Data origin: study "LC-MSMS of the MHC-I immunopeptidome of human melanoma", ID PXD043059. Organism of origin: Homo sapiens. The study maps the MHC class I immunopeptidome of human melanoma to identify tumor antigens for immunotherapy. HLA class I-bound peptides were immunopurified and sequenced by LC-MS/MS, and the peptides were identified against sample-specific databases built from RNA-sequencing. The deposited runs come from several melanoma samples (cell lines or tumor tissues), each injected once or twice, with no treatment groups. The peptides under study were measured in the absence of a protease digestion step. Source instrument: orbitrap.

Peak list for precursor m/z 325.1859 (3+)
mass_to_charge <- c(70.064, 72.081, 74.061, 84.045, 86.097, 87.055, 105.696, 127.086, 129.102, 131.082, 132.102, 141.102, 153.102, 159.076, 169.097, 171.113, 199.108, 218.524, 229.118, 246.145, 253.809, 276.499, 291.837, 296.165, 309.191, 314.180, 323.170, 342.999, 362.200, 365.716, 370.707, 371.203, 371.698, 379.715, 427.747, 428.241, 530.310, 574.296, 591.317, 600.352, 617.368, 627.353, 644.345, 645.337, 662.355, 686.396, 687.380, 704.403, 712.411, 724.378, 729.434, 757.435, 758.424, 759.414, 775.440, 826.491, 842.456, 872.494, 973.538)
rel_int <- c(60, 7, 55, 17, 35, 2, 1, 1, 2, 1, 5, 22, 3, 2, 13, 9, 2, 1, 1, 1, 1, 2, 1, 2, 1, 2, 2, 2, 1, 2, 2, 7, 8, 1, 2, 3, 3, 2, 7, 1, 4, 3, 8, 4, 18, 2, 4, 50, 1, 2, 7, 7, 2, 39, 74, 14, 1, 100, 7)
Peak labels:
* 872.49 = y8
* 775.44 = y7
* 70.06 = imm. P
* 74.06 = a1
* 704.40 = y6
* 86.10 = imm. L/I
* 141.10 = internal-PA-CO
* 169.10 = internal-PA
* 171.11 = a2
* 973.54 = parent
* 757.44 = y7-H2O
* 132.10 = y1
* 687.38 = y6-NH3
* 617.37 = y5
* 428.24 = y8-NH3++
* 627.35 = internal-PASSRK
* 427.75 = y8-H2O++
* 686.40 = y6-H2O
* 199.11 = b2
* 87.06 = imm. N
* 159.08 = internal-AS
* 758.42 = y7-NH3
* 842.46 = b8
* 379.72 = y7-NH3++
* 309.19 = y5++
* 131.08 = internal-AS-CO
* 229.12 = y2-NH3
* 246.15 = y2
* 600.35 = y5-NH3
Top candidate: TPASSRKNL
How sure: 90%
Modifications: none
Theoretical neutral mass: 972.5352 Da
Precursor error: +0.6 ppm
Explained intensity: 73%
Backbone bonds with an ion: 6 of 8
Neutral mass: 972.536 Da
Residues whose order the peaks leave open: S5-K7